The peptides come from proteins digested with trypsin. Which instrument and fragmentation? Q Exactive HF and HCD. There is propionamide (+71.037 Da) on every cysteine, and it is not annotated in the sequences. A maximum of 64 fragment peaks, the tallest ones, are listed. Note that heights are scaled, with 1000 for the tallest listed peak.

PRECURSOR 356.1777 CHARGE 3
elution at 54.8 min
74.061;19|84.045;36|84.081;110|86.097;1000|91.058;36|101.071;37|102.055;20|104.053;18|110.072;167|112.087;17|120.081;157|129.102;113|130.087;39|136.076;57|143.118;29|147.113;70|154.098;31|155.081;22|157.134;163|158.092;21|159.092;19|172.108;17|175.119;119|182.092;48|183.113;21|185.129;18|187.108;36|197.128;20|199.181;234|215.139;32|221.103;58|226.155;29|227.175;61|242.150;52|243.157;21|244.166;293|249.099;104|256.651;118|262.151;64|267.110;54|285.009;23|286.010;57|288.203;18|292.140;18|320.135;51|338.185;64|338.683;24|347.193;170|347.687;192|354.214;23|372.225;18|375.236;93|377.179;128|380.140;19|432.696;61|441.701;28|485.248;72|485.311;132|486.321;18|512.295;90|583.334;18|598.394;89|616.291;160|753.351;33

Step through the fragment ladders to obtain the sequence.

The precursor sits at m/z 356.1777 with charge 3+, so the neutral mass is 1065.511 Da.

y ions, from the C-terminus, starting at water plus a proton (19.018):
y1 175.119: +156.101 = R
y2 338.185: +163.066 = Y
y3 485.248: +147.063 = F
y4 616.291: +131.043 = M
y5 753.351: +137.060 = H
Gap from the last y ion to MH+: 313.17 = residues left unassigned

Combined: [313.17 Da]HMFYR. These steps give only the mass of each gap.

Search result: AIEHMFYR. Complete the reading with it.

313.17: AIE, 313.164 by calculation
Total: 1065.507 Da calculated, 1065.511 Da from the precursor.

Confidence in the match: firm, 99%
Ion assignments:
84.045  imm. E-H2O
86.097  imm. L/I
102.055  imm. E
104.053  imm. M
110.072  imm. H
112.087  imm. R-NH3
120.081  imm. F
136.076  imm. Y
157.134  a2
158.092  y1-NH3
175.119  y1
185.129  b2
249.099  int(EH-H2O)
267.110  int(EH)
338.185  y2
377.179  y5^2
432.696  y6-H2O^2
441.701  y6^2
485.248  y3
616.291  y4
753.351  y5